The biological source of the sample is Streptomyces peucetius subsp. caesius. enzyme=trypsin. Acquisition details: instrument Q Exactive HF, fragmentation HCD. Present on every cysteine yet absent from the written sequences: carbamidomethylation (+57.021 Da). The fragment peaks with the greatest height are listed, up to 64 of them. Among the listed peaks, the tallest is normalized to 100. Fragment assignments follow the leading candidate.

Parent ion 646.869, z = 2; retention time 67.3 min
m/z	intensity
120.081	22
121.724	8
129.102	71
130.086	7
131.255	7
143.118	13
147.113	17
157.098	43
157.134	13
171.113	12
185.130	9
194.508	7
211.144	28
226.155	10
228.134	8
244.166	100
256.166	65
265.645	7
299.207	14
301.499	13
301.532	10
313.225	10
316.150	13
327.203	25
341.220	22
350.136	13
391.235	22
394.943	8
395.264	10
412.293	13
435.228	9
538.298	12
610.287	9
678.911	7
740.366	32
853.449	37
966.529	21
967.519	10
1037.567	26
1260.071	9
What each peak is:
147.113 y1
244.166 y2
391.235 y3
538.298 y4
740.366 y6
853.449 y7
966.529 y8
1037.567 y9
157.098 b2
256.166 b3
327.203 b4
130.086 y1-NH3
226.155 y2-H2O
129.102 a2
299.207 a4
143.118 VA-CO internal
157.134 AL-CO internal
171.113 VA internal
185.130 AL internal
316.150 LSD internal
350.136 SDF internal
120.081 F immonium
Top hit: GVVALLSDFFPK, confident, 99%
Theoretical neutral mass: 1291.7176 Da; Matched intensity: 76%; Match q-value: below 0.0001; Residues the ladder does not order: G1-V2, S7-D8